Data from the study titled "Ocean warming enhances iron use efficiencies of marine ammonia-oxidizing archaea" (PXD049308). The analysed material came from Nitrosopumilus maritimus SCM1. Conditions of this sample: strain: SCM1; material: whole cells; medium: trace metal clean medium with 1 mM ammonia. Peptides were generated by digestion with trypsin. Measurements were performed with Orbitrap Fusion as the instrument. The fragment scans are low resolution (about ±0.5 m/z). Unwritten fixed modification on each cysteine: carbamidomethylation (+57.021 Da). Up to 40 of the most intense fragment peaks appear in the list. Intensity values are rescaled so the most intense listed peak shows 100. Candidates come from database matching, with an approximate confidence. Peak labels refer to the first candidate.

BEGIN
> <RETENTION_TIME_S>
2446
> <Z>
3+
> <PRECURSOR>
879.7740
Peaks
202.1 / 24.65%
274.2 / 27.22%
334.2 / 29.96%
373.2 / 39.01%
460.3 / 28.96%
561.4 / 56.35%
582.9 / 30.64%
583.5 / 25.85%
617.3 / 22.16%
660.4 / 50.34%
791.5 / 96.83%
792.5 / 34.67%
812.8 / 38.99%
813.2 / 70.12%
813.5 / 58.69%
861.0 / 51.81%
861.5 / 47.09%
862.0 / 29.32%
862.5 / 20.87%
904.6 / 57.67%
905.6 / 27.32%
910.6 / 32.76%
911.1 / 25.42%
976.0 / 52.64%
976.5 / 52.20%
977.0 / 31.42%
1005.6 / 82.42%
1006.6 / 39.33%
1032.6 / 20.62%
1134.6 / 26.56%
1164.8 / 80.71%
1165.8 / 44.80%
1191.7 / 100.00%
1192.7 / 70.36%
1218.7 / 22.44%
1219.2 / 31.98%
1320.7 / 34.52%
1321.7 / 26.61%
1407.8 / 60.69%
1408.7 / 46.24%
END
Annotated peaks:
1164.8,y(11)+
582.9,y(11)++
861.0,y(16)++
910.6,y(17)++ +V
976.0,y(18)++ +M
1032.6,y(19)++ +I
1218.7,y(22)++ +PDC
813.2,y(22)+++
202.1,b(2)+ +SN
1165.8,y(11)+ isotope
ID: SNPDCIMVGQELEPIQHSLSLAAK
Confidence in the match: 90%
Mods: only the fixed ones
Elemental formula: C112H185N31O38S2
Mass error: +2.4 ppm
Cleavages seen: 6 of 23
Protein's organism: Nitrosopumilus maritimus
Residues whose order the peaks leave open: S1-N2, P3-C5, G9-E13, P14-K24